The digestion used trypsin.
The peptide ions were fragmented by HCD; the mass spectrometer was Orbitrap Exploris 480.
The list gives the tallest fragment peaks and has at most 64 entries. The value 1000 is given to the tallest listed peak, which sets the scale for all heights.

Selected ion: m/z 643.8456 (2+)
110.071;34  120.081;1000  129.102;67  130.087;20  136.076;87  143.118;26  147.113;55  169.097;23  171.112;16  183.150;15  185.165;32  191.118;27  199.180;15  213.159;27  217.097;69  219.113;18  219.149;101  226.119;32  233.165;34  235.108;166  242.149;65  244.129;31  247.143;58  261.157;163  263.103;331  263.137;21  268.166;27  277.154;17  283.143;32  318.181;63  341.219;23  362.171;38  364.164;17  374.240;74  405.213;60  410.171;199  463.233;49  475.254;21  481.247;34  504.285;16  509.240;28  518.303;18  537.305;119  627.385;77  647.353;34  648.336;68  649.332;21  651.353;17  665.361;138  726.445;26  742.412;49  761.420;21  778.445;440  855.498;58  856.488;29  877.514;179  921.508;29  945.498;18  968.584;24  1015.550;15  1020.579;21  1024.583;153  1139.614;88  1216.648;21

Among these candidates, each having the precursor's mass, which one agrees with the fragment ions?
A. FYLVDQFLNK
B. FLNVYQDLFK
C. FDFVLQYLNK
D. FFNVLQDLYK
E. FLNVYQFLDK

The answer is C, FDFVLQYLNK. Matched ions (b and y): 4 for A, 3 for B, 12 for C, 2 for D and 3 for E.

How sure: secure
Ions assigned: y1 at 147.113 | y2 at 261.157 | y3 at 374.240 | y4 at 537.305 | y5 at 665.361 | y6 at 778.445 | y7 at 877.514 | y8 at 1024.583 | y9 at 1139.614 | b2 at 263.103 | b3 at 410.171 | b4 at 509.240 | y1-H2O at 129.102 | y1-NH3 at 130.087 | y2-NH3 at 244.129 | y5-NH3 at 648.336 | y6-NH3 at 761.420 | y8-NH3++ at 504.285 | a2 at 235.108 | a4 at 481.247 | internal VL-CO at 185.165 | internal VL at 213.159 | internal FV-CO at 219.149 | internal LQ at 242.149 | internal FV at 247.143 | internal YL at 277.154 | internal VLQ at 341.219 | internal DFV at 362.171 | internal LQY at 405.213 | internal DFVL at 475.254 | imm. F at 120.081 | imm. Y at 136.076
Likely co-fragmented peptide: GLFIIDPNGVIK, charge 2, m/z 643.38; its peaks: b2 at 171.112 | b3 at 318.181 | y6 at 627.385 | y7 at 742.412 | y8 at 855.498 | y9 at 968.584